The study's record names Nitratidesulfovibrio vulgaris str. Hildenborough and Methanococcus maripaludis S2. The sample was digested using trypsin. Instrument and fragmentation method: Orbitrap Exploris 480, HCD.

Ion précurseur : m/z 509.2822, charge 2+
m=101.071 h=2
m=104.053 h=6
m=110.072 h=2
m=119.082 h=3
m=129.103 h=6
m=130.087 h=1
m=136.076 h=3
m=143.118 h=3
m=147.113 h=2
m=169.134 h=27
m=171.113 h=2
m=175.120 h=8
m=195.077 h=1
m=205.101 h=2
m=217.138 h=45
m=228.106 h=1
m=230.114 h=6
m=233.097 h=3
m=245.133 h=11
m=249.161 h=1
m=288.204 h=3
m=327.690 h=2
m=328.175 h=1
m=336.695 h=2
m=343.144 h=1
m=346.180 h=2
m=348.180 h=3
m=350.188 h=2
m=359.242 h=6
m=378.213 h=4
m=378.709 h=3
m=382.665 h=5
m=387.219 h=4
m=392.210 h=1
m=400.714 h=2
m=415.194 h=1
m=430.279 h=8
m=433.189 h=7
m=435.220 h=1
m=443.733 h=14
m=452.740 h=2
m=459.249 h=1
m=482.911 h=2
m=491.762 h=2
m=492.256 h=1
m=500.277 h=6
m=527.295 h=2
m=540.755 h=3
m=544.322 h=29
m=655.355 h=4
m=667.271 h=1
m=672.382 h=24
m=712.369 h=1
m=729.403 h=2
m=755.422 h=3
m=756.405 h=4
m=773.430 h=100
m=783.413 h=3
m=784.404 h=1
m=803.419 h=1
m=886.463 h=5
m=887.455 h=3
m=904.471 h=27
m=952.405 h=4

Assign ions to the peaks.
175.120: y(1)+ | 288.204: y(2)+ | 359.242: y(3)+ | 430.279: y(4)+ | 544.322: y(5)+ | 672.382: y(6)+ | 336.695: y(6)++ | 773.430: y(7)+ | 387.219: y(7)++ | 904.471: y(8)+ | 452.740: y(8)++ | 245.133: b(2)+ | 346.180: b(3)+ | 527.295: y(5)-NH3+ | 655.355: y(6)-NH3+ | 755.422: y(7)-H2O+ | 756.405: y(7)-NH3+ | 378.213: y(7)-H2O++ | 378.709: y(7)-NH3++ | 886.463: y(8)-H2O+ | 443.733: y(8)-H2O++ | 217.138: a(2)+ | 500.277: prec-H2O++ | 205.101: internal MT-CO | 230.114: internal TQ | 233.097: internal MT | 415.194: internal TQNA | 101.071: immonium Q | 104.053: immonium M

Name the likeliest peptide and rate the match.
1. IMTQNAAIR	confident

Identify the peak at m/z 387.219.
What appears at m/z 387.219 is y(7)++, namely the last 7 residues (TQNAAIR), charge 2+.

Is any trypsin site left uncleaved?
No, none.

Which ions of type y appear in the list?
y1, y2, y3, y4, y5, y6, y7 and y8.

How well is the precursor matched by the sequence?
The mass error is +6.0 ppm, as the calculated m/z is 509.2791.